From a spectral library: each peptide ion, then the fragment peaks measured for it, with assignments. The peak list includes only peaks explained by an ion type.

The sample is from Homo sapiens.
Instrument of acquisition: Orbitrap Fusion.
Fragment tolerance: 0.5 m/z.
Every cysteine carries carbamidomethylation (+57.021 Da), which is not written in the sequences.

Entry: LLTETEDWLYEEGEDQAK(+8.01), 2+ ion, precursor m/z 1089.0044
159.1	8	immonium W
199.2	46	a(2)
226.2	13	y(2)
227.2	44	b(2)
310.2	15	b(3)-H2O
328.2	19	b(3)
336.2	11	y(3)-H2O
337.2	16	y(3)-NH3
354.2	20	y(3)
439.2	12	b(4)-H2O
457.2	11	b(4)
469.3	28	y(4)
470.2	8	y(4) isotope
540.3	10	b(5)-H2O
558.2	15	b(5)
598.3	11	y(5)
655.3	47	y(6)
656.3	17	y(6) isotope
766.4	12	y(7)-H2O
784.4	43	y(7)
785.3	17	y(7) isotope
802.4	10	b(7)
895.4	13	y(8)-H2O
913.4	46	y(8)
914.4	24	y(8) isotope
970.4	9	b(8)-H2O
1076.4	100	y(9)
1077.4	61	y(9) isotope
1189.5	53	y(10)
1190.5	45	y(10) isotope
1375.6	33	y(11)
1376.6	32	y(11) isotope
1490.6	22	y(12)
1491.6	21	y(12) isotope
1619.5	10	y(13)
Chance of being right: 99%

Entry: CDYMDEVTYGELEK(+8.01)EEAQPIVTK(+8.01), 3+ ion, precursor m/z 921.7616
248.1	57	a(2)
256.1	43	y(2)
276.1	100	b(2)
347.2	31	y(6)^2+
355.2	30	y(3)
411.2	44	a(3)
439.1	76	b(3)
440.1	20	b(3) isotope
565.3	53	y(5)
685.3	23	b(5)
794.2	19	y(14)^2+ or b(13)-H2O^2+
926.2	28	y(16)^2+
1014.5	25	b(8)
1022.5	28	y(9)
1023.5	20	y(9) isotope
1097.8	32	y(19)^2+
1158.6	21	y(10)
Chance of being right: 99%